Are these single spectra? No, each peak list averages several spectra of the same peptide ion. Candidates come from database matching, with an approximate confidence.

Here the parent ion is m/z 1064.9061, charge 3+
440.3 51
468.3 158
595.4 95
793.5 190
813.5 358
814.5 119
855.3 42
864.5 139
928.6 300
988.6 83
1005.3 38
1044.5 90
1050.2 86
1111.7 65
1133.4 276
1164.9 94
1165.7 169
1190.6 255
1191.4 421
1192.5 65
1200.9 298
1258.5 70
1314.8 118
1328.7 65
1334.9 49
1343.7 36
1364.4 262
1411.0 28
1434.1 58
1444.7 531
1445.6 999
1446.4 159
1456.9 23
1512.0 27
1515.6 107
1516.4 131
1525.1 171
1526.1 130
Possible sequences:
#1 [iTRAQ8plex]-YVLLATYAERPTPEQIDDAFSGK[iTRAQ8plex] - good, 90%
Modifications: an iTRAQ 8-plex tag on the N-terminus and an iTRAQ 8-plex tag on K23 | Taxon: Arabidopsis thaliana | Stretches of unproven order: V2-L4, T6-E9, P11-D17, A19-F20, S21-K23
Fragment assignments: 440.3 = a1 | 468.3 = b1 | 595.4 = y3 | 793.5 = b4 | 813.5 = y5 | 814.5 = y5 M+1 | 855.3 = y13^2 | 864.5 = b5 | 928.6 = y6 | 988.6 = y15-H2O^2 | 1133.4 = b17^2 | 1164.9 = y18^2 | 1190.6 = b18^2 | 1200.9 = y19^2 | 1328.7 = b9 | 1456.9 = a10

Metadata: This sample is of Arabidopsis thaliana origin. Peptide fragmentation: CID. The fragment scans are low resolution (about ±0.5 m/z).